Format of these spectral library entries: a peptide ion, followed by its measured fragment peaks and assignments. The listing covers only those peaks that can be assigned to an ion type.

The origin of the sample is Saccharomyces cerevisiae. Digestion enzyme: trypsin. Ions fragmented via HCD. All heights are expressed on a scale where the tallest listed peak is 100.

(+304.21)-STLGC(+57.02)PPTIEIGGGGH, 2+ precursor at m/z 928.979
• 156.077  100 (y1)
• 181.097  7 (internal-PT-H2O)
• 195.088  8 (y2-H2O)
• 199.108  6 (internal-PT)
• 213.098  38 (y2)
• 243.134  7 (internal-IE)
• 270.120  29 (y3)
• 278.150  27 (internal-PPT-H2O)
• 296.160  22 (internal-PPT)
• 305.214  10 (tag ion)
• 327.141  31 (y4)
• 384.163  68 (y5)
• 392.246  24 (b1)
• 409.245  15 (internal-PPTI)
• 441.235  8 (internal-PTIE)
• 465.299  7 (a2)
• 475.284  10 (b2-H2O)
• 493.294  37 (b2)
• 497.246  28 (y6)
• 538.287  50 (internal-PPTIE)
• 578.383  13 (a3)
• 588.368  7 (b3-H2O)
• 606.378  27 (b3)
• 608.280  15 (y7-H2O)
• 626.290  15 (y7)
• 651.371  11 (internal-PPTIEI)
• 663.400  46 (b4)
• 739.371  5 (y8)
• 795.436  75 (a5)
• 823.430  96 (b5)
• 937.473  8 (y10)
• 1034.526  26 (y11)
• 1118.588  8 (b8)
Probability correct: 0.99

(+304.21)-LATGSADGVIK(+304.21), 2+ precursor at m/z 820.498
• 305.214  55 (tag ion)
• 390.304  54 (a1)
• 418.299  100 (b1)
• 451.320  99 (y1)
• 489.336  47 (b2)
• 564.404  40 (y2)
• 590.384  22 (b3)
• 720.494  29 (y4)
• 734.437  24 (b5)
• 835.522  14 (y5)
• 920.501  50 (b7)
• 977.521  49 (b8)
• 1048.595  16 (a9)
• 1050.610  12 (y8)
• 1076.589  32 (b9)
Probability correct: 0.99

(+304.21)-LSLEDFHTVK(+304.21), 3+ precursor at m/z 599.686
• 173.128  9 (internal-SL-CO)
• 201.123  6 (internal-SL)
• 221.103  8 (internal-HT-H2O)
• 239.114  15 (internal-HT)
• 245.077  4 (internal-ED)
• 257.139  10 (internal-FH-CO)
• 285.134  30 (internal-FH)
• 305.214  24 (tag ion)
• 368.171  8 (internal-FHT-H2O)
• 385.746  12 (y4-H2O^2)
• 386.182  7 (internal-FHT)
• 390.303  18 (a1)
• 418.298  33 (b1)
• 451.320  57 (y1)
• 459.280  4 (y5-H2O^2)
• 487.320  8 (b2-H2O)
• 505.330  40 (b2)
• 550.388  37 (y2)
• 590.418  7 (a3)
• 618.414  19 (b3)
• 633.429  4 (y3-H2O)
• 651.436  35 (y3)
• 747.457  17 (b4)
• 862.483  100 (b5)
• 981.557  12 (a6)
• 1009.551  19 (b6)
Probability correct: 0.99

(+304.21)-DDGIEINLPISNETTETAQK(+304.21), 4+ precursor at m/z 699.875
• 183.149  33 (internal-LP-CO)
• 200.103  6 (internal-AQ)
• 200.139  8 (internal-IN-CO)
• 202.082  8 (internal-SN)
• 211.144  10 (internal-LP)
• 228.134  14 (internal-IN)
• 280.165  6 (internal-PIS-H2O)
• 298.176  12 (internal-PIS)
• 305.214  20 (tag ion)
• 331.125  7 (internal-SNE)
• 420.241  8 (b1)
• 451.320  71 (y1)
• 535.268  28 (b2)
• 541.262  13 (internal-PISNE)
• 562.352  25 (y2-NH3)
• 579.379  34 (y2)
• 592.290  80 (b3)
• 650.416  22 (y3)
• 677.379  20 (a4)
• 705.374  62 (b4)
• 751.462  12 (y4)
• 806.421  5 (a5)
• 834.416  100 (b5)
• 880.510  6 (y5)
• 947.501  13 (b6)
• 1061.540  20 (b7)
Probability correct: 0.99